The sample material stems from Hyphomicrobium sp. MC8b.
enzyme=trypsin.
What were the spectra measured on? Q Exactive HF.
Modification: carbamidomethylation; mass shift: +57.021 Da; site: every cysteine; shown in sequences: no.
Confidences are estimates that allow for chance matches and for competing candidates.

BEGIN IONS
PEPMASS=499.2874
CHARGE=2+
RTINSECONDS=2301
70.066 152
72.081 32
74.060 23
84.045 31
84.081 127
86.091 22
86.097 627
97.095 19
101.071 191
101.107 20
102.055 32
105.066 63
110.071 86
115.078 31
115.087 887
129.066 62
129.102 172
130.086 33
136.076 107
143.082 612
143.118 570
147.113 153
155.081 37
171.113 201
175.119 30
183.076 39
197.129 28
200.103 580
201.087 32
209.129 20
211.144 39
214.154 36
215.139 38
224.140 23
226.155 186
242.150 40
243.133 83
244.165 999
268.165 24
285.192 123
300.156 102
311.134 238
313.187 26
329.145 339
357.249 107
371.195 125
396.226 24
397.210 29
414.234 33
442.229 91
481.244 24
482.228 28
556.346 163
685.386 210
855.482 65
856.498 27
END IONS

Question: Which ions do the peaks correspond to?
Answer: 147.11 y1, 244.17 y2, 357.25 y3, 556.35 y5, 685.39 y6, 143.08 b2, 200.10 b3, 313.19 b4, 442.23 b5, 129.10 y1-18, 130.09 y1-17, 226.16 y2-18, 115.09 a2, 285.19 a4, 414.23 a5, 129.07 internal AG, 143.12 internal GL-28, 171.11 internal GL, 183.08 internal EA-18, 201.09 internal EA, 211.14 internal IP, 214.15 internal QI-28, 215.14 internal LE-28, 242.15 internal QI, 243.13 internal LE, 300.16 internal GLE, 311.13 internal EAQ-18, 329.15 internal EAQ, 371.20 internal AGLE, 70.07 immonium P, 84.05 immonium E-18, 84.08 immonium K-17, 86.10 immonium L/I, 101.07 immonium Q, 101.11 immonium K, 102.06 immonium E

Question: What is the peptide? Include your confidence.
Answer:
#1 AAGLEAQIPK | 0.99

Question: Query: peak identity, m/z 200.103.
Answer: What appears at m/z 200.103 is b3, namely the first 3 residues (AAG), charge 1+.

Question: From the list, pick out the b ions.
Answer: b2, b3, b4 and b5.